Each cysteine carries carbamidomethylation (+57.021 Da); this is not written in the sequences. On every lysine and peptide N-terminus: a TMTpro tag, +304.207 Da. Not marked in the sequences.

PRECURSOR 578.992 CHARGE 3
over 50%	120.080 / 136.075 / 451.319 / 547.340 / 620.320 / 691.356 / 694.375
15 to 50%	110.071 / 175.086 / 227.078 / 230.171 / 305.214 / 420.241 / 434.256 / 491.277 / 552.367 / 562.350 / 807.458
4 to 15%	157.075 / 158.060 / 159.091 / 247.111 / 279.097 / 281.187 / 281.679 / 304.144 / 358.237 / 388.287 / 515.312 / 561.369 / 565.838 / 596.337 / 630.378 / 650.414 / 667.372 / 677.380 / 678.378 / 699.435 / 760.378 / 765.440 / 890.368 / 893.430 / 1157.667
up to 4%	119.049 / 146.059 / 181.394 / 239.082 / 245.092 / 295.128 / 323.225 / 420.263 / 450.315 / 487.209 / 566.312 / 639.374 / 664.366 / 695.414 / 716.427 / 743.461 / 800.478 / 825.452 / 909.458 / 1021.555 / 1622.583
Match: EIM[+15.9949]LYDAQK, secure, 99%
Chemical formula: C65[13C]14H129N13[15N]4O23S | Calculated mass: 1733.9519 Da | Bond coverage: 7 of 8 | Measured neutral mass: 1733.954 Da
Assignments: 451.319 -> y1 | 547.340 -> b2 | 694.375 -> b3 | 136.075 -> imm(Y) | 562.350 -> y2-NH3 | 305.214 -> whole tag | 807.458 -> b4 | 434.256 -> b1 | 630.378 -> b3-CH4SO | 765.440 -> y4 | 650.414 -> y3 | 281.679 -> y2-NH3 2+ | 561.369 -> y2-H2O | 743.461 -> b4-CH4SO | 1021.555 -> b6-CH4SO

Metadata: The digestion used trypsin. Mass spectrometer used: Orbitrap Exploris 480. Fragment peaks have been charge-reduced to 1+ wherever their charge could be determined.